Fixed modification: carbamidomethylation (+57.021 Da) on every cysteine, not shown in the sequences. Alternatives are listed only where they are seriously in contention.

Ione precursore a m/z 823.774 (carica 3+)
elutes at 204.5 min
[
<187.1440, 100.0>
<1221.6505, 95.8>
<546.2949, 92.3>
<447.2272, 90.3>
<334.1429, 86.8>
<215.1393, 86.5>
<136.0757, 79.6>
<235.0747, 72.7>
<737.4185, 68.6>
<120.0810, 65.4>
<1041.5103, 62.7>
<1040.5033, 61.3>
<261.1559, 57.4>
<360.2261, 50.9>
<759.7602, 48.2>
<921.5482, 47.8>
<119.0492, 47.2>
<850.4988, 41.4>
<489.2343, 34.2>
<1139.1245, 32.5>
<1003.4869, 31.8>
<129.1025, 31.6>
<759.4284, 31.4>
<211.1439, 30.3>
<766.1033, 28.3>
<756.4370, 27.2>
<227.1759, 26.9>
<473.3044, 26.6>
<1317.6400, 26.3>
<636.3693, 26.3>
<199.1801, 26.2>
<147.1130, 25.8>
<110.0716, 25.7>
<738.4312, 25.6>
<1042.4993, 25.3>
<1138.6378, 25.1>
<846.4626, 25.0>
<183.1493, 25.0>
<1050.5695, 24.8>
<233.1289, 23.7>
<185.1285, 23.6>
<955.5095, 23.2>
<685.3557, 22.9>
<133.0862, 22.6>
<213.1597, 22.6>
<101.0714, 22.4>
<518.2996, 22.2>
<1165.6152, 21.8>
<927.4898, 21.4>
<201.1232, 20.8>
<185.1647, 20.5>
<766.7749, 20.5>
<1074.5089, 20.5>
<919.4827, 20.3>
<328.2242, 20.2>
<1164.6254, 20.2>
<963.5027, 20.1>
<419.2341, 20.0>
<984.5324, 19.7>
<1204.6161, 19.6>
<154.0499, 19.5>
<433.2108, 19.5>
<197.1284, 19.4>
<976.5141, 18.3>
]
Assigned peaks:
* 147.1130 = y1 +K
* 261.1559 = y2 +N
* 360.2261 = y3 +V
* 473.3044 = y4 +I
* 636.3693 = y5 +Y
* 737.4185 = y6 +T
* 850.4988 = y7 +I
* 921.5482 = y8 +A
* 1050.5695 = y9 +E
* 1164.6254 = y10 +N
* 1221.6505 = y11 +G
* 235.0747 = b2 +SM[Oxidation]
* 334.1429 = b3 +V
* 447.2272 = b4 +I
* 546.2949 = b5 +V
* 756.4370 = b7 +PL
* 919.4827 = b8 +Y
* 129.1025 = y1-H2O
* 1204.6161 = y11-NH3
* 738.4312 = b7-H2O
* 419.2341 = a4
* 518.2996 = a5
* 183.1493 = int. PL-CO
* 185.1285 = int. AI
* 185.1647 = int. VI-CO
* 187.1440 = int. TL-CO
* 197.1284 = int. VP
* 211.1439 = int. PL
* 213.1597 = int. VI
* 215.1393 = int. TL
* 489.2343 = int. PLYD
* 136.0757 = imm. Y
Call: SM[Oxidation]VIVPLYDTLGNEAITYIVNK
Certainty: 0.99
Chemical formula: C112H181N25O35S
Theoretical neutral mass: 2468.2873 Da
From protein: Long-chain-fatty-acid--CoA ligase 1 (ACSL1, P33121)
Stretches of unproven order: S1-M2, P6-L7, D9-L11

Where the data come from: The analysed material came from Homo sapiens. Fragmented by HCD.